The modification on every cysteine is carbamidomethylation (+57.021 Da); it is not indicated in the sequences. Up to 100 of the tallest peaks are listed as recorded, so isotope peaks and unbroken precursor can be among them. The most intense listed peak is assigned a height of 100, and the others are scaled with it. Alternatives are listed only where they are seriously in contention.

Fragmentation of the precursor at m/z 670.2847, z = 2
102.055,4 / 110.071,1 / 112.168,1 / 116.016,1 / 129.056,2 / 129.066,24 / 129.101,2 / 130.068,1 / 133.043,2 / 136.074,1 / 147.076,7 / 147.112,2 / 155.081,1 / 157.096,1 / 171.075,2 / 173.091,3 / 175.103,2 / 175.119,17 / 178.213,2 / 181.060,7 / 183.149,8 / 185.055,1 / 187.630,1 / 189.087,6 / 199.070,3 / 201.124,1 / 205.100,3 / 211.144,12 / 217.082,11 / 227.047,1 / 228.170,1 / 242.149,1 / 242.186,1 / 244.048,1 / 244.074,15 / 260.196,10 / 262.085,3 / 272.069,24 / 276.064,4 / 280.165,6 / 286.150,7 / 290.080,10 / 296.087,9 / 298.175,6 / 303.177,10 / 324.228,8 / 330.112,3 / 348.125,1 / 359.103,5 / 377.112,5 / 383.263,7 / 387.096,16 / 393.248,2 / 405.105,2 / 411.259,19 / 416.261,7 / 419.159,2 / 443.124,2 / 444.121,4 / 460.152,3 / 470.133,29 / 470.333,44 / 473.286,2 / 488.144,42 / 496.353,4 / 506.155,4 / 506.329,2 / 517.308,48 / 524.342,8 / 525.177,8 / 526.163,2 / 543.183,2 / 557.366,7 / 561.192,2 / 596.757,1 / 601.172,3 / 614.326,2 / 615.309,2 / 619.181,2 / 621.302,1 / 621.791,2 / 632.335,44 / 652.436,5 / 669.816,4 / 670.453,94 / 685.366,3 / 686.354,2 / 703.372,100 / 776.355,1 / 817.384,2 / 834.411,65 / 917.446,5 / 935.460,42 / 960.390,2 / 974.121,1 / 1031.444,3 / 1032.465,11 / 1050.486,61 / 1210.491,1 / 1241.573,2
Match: ECDTMADTLQR (confidence 0.99)
Modifications: only the fixed ones
Precursor error: +0.3 ppm
Matched intensity: 57%
Cleavages seen: 9 of 10
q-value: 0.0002
Neutral mass: 1338.555 Da
Residues the ladder does not order: E1-C2
Matched peaks:
m/z 175.119: y1
m/z 303.177: y2
m/z 416.261: y3
m/z 517.308: y4
m/z 632.335: y5
m/z 703.372: y6
m/z 834.411: y7
m/z 935.460: y8
m/z 1050.486: y9
m/z 290.080: b2
m/z 405.105: b3
m/z 506.155: b4
m/z 286.150: y2-NH3
m/z 614.326: y5-H2O
m/z 615.309: y5-NH3
m/z 685.366: y6-H2O
m/z 817.384: y7-NH3
m/z 917.446: y8-H2O
m/z 596.757: y10-H2O++
m/z 272.069: b2-H2O
m/z 387.096: b3-H2O
m/z 488.144: b4-H2O
m/z 619.181: b5-H2O
m/z 102.055: a1
m/z 262.085: a2
m/z 377.112: a3
m/z 189.087: internal DT-CO
m/z 199.070: internal DT-H2O
m/z 217.082: internal DT
m/z 242.149: internal LQ
m/z 276.064: internal CD
m/z 330.112: internal DTM-H2O
m/z 348.125: internal DTM
m/z 419.159: internal DTMA
m/z 133.043: imm. C(cam)

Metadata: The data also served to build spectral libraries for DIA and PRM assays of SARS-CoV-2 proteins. Cell line proteomes, likely fractionated for deep coverage and in part stable isotope labelled; LC-MS/MS on Orbitrap Fusion Lumos; reprocessed with MaxQuant. Digestion of the proteins employed trypsin. The spectra were recorded on Orbitrap Fusion Lumos.